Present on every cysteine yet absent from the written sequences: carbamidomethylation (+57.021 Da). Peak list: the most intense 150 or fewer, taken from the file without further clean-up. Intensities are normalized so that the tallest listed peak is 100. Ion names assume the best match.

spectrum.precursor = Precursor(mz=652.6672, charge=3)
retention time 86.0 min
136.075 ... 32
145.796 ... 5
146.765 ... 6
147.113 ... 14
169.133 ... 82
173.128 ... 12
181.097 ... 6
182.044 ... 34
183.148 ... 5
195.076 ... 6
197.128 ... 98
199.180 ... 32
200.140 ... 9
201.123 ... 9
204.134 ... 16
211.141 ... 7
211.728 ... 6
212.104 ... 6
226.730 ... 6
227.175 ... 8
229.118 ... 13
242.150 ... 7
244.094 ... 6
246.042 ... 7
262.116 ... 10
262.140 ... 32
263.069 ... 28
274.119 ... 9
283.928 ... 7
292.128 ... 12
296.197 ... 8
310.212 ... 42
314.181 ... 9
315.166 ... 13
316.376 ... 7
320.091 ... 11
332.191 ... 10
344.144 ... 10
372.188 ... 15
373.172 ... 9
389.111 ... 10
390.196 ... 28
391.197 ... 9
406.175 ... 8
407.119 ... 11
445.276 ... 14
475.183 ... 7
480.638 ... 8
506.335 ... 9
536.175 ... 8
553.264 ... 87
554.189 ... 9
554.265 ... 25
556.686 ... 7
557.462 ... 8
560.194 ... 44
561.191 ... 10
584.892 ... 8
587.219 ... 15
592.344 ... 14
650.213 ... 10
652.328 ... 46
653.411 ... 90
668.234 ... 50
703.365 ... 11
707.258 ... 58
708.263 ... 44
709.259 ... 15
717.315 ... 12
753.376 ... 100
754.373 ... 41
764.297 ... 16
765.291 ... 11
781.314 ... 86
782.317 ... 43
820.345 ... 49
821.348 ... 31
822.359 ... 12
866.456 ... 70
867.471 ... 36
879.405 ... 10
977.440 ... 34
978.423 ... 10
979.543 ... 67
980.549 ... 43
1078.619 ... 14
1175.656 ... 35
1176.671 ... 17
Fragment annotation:
| m/z | ion |
|---|---|
| 147.113 | y1 |
| 262.140 | y2 |
| 390.196 | y3 |
| 553.264 | y4 |
| 753.376 | y6 |
| 866.456 | y7 |
| 979.543 | y8 |
| 1078.619 | y9 |
| 1175.656 | y10 |
| 263.069 | b2 |
| 320.091 | b3 |
| 407.119 | b4 |
| 554.189 | b5 |
| 668.234 | b6 |
| 781.314 | b7 |
| 977.440 | b9 |
| 372.188 | y3-H2O |
| 373.172 | y3-NH3 |
| 389.111 | b4-H2O |
| 536.175 | b5-H2O |
| 650.213 | b6-H2O |
| 717.315 | b7-CH4SO |
| 764.297 | b7-NH3 |
| 169.133 | internal-PV-CO |
| 173.128 | internal-TV-CO |
| 183.148 | internal-IP-CO |
| 197.128 | internal-PV |
| 199.180 | internal-II-CO |
| 201.123 | internal-TV |
| 211.141 | internal-IP |
| 227.175 | internal-II |
| 244.094 | internal-QD |
| 262.116 | internal-FN |
| 292.128 | internal-YQ |
| 310.212 | internal-IPV |
| 391.197 | internal-VYQ |
| 136.075 | Y immonium |
| 554.265 | y4 isotope |
| 754.373 | y6 isotope |
| 782.317 | b7 isotope |
| 980.549 | y8 isotope |
Peptide: DM[Oxidation]GSFNIPVIITVYQDK
ID confidence: 99%
Chemical formula: C88H138N20O28S | Bonds covered: 14 of 16 | Protein's organism: Helicobacter pylori | Precursor neutral mass: 1954.980 Da | Order not fixed by the main ion series: D1-M2, T12-V13

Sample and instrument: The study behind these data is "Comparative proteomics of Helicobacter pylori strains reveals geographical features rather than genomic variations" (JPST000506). Experimental condition: organism: Helicobacter pylori. The proteins were cleaved with trypsin.